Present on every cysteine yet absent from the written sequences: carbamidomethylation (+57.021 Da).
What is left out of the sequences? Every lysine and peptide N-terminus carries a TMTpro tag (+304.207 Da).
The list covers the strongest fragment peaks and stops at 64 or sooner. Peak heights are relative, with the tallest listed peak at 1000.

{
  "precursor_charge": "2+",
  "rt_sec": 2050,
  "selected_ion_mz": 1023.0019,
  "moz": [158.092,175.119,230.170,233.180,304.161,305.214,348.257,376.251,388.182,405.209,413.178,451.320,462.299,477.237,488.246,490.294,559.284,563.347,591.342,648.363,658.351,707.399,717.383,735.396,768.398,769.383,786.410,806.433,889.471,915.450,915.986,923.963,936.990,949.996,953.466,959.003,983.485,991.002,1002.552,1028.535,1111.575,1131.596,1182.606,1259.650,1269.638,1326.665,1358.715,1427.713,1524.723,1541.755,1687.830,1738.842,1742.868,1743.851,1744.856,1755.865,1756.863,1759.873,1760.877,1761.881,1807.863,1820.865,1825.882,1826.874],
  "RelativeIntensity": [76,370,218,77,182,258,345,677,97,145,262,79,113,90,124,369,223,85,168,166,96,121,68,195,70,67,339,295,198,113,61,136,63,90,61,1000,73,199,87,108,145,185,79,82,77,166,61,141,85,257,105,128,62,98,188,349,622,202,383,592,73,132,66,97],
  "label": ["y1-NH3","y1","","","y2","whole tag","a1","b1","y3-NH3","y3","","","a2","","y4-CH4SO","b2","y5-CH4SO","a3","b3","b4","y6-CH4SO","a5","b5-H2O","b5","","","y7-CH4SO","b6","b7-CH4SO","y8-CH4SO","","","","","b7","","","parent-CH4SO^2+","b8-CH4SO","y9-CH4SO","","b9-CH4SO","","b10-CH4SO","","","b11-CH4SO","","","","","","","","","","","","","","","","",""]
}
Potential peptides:
1) ANTGSAM(ox)LEQVAM(ox)TER | almost certain
Modifications: oxidation on M7 and oxidation on M13 | Chemical formula: C76[13C]7H142N22[15N]2O31S2 | Calculated mass: 2043.9890 Da | Mass error: +0.1 ppm | Bond coverage: 10 of 15 | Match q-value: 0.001 | Protein: Synapsin-3 (Syn3, O70441) | Residues the ladder does not order: L8-M13

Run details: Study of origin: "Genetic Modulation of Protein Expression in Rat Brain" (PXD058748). The material is from Rattus norvegicus. Digest: trypsin. Acquired on Orbitrap Fusion with HCD.